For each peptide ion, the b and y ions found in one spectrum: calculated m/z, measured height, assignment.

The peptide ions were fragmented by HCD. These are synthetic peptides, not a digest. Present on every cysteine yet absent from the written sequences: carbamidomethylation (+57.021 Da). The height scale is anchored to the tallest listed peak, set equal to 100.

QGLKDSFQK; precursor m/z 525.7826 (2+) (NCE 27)
```text
922.499 = 20 [y8]
904.452 = 32 [b8]
865.478 = 23 [y7]
776.394 = 31 [b7]
752.394 = 43 [y6]
629.325 = 2 [b6]
624.299 = 72 [y5]
542.293 = 13 [b5]
509.272 = 100 [y4]
461.753 = 36 [y8(2+)]
452.730 = 14 [b8(2+)]
433.243 = 13 [y7(2+)]
427.266 = 1 [b4]
422.240 = 8 [y3]
388.701 = 4 [b7(2+)]
376.701 = 17 [y6(2+)]
299.171 = 27 [b3]
275.171 = 21 [y2]
186.087 = 18 [b2]
147.113 = 91 [y1]
```

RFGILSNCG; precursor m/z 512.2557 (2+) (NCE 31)
```text
788.441 = 83 [b7]
674.398 = 39 [b6]
587.366 = 100 [b5]
474.740 = 20 [b8(2+)]
474.282 = 73 [b4]
437.145 = 5 [y4]
394.724 = 11 [b7(2+)]
361.198 = 6 [b3]
350.113 = 8 [y3]
337.703 = 5 [b6(2+)]
304.177 = 5 [b2]
236.070 = 63 [y2]
```

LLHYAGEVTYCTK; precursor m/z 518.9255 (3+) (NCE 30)
```text
883.467 = 12 [b8]
784.399 = 64 [b7]
771.371 = 17 [y6]
672.302 = 100 [y5]
655.356 = 15 [b6]
598.335 = 9 [b5]
571.254 = 55 [y4]
527.298 = 8 [b4]
492.761 = 2 [b9(2+)]
408.191 = 35 [y3]
392.703 = 7 [b7(2+)]
364.234 = 20 [b3]
336.655 = 10 [y5(2+)]
286.131 = 5 [y4(2+)]
248.160 = 13 [y2]
147.113 = 1 [y1]
```

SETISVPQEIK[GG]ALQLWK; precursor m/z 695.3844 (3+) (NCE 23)
```text
1467.832 = 3 [y11]
1242.720 = 1 [y9]
1000.594 = 5 [y7]
969.520 = 2 [b16(2+)]
934.536 = 95 [y15(2+)]
884.012 = 40 [y14(2+)]
827.470 = 95 [y13(2+)]
783.954 = 20 [y12(2+)]
758.456 = 6 [y6]
734.420 = 100 [y11(2+)]
699.367 = 1 [b12(2+)]
687.419 = 3 [y5]
685.893 = 8 [y10(2+)]
621.864 = 1 [y9(2+)]
574.335 = 4 [y4]
518.246 = 3 [b5]
500.801 = 5 [y7(2+)]
446.276 = 2 [y3]
431.214 = 9 [b4]
333.192 = 4 [y2]
318.130 = 26 [b3]
217.082 = 42 [b2]
147.113 = 4 [y1]
```

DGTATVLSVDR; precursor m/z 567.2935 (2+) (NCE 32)
```text
1018.553 = 2 [y10]
961.531 = 4 [y9]
860.484 = 36 [y8]
789.446 = 100 [y7]
688.399 = 65 [y6]
589.330 = 99 [y5]
545.257 = 2 [b6]
476.246 = 51 [y4]
446.188 = 5 [b5]
389.214 = 9 [y3]
345.140 = 5 [b4]
290.146 = 6 [y2]
274.103 = 18 [b3]
175.119 = 23 [y1]
173.056 = 8 [b2]
```

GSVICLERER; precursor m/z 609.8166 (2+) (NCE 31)
```text
1044.514 = 78 [b9]
975.504 = 13 [y7]
915.472 = 30 [b8]
862.420 = 39 [y6]
759.371 = 4 [b7]
702.389 = 16 [y5]
630.328 = 4 [b6]
589.305 = 22 [y4]
581.306 = 6 [y9(2+)]
537.790 = 13 [y8(2+)]
517.244 = 6 [b5]
488.256 = 37 [y7(2+)]
460.263 = 52 [y3]
431.714 = 15 [y6(2+)]
357.213 = 21 [b4]
304.162 = 19 [y2]
244.129 = 46 [b3]
175.119 = 100 [y1]
145.061 = 4 [b2]
```

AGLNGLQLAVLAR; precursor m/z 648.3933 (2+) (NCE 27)
```text
1054.637 = 27 [y10]
1050.631 = 2 [b11]
940.594 = 52 [y9]
937.547 = 4 [b10]
883.572 = 20 [y8]
838.478 = 5 [b9]
770.488 = 100 [y7]
767.441 = 5 [b8]
654.357 = 6 [b7]
642.430 = 60 [y6]
612.875 = 2 [y12(2+)]
584.364 = 6 [y11(2+)]
529.346 = 53 [y5]
527.822 = 10 [y10(2+)]
526.298 = 11 [b6]
458.309 = 27 [y4]
442.290 = 1 [y8(2+)]
413.214 = 12 [b5]
385.748 = 1 [y7(2+)]
359.240 = 38 [y3]
356.193 = 14 [b4]
246.156 = 18 [y2]
242.150 = 16 [b3]
175.119 = 10 [y1]
129.066 = 1 [b2]
```